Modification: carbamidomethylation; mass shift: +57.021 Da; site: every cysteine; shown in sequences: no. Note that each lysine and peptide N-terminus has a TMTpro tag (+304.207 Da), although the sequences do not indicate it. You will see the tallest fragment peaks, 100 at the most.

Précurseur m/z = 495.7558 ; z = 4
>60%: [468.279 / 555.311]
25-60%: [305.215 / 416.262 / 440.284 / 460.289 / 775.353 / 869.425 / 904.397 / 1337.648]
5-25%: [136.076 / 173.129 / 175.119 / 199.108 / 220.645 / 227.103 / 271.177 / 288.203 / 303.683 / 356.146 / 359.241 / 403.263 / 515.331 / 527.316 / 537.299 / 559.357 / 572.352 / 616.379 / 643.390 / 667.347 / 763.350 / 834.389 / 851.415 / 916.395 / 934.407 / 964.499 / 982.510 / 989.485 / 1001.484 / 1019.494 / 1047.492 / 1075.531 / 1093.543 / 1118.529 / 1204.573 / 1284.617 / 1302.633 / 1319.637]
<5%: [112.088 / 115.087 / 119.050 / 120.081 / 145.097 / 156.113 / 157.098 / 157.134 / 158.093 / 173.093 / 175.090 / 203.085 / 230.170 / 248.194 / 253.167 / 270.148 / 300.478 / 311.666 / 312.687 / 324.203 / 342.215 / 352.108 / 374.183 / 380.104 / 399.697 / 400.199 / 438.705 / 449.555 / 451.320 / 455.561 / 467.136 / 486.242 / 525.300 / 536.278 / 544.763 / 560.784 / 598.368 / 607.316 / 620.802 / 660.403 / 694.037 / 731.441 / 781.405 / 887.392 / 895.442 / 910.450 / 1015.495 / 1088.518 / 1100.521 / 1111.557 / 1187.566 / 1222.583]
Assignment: YSPEEIAMATVTALR with an aluminium ion in place of three protons (+23.958 Da); the site is not settled
Posterior probability: 90%
Close rivals: none found
Neutral mass: 1978.994 Da
Ion assignments:
112.088  imm. R-NH3
136.076  imm. Y
145.097  AT-CO internal
158.093  y1-NH3
173.093  AT internal
175.090  AM-CO internal
175.119  y1
199.108  PE-CO internal
203.085  AM internal
227.103  PE internal
271.177  y2-NH3
288.203  y2
305.215  cleaved tag
342.215  y3-NH3
359.241  y3
380.104  PEE[Cation:Al] internal
440.284  a1
460.289  y4
467.136  SPEE[Cation:Al] internal
468.279  b1
527.316  a2
537.299  b2-H2O
555.311  b2
559.357  y5
660.403  y6
731.441  y7
781.405  b4
916.395  b5-H2O
934.407  b5
1019.494  a6
1047.492  b6
1100.521  b7-H2O
1118.529  b7

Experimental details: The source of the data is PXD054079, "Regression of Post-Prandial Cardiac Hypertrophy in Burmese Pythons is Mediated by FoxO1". The sample under study is from Python bivittatus. The sample: material: heart ventricle tissue; mixed: pooled feeding timepoints (TMT multiplex). Protease for the digest: trypsin. The instrument in this experiment was Q Exactive HF-X. Peaks come from MaxQuant's processed lists, in which most multiply charged fragments are given as 1+.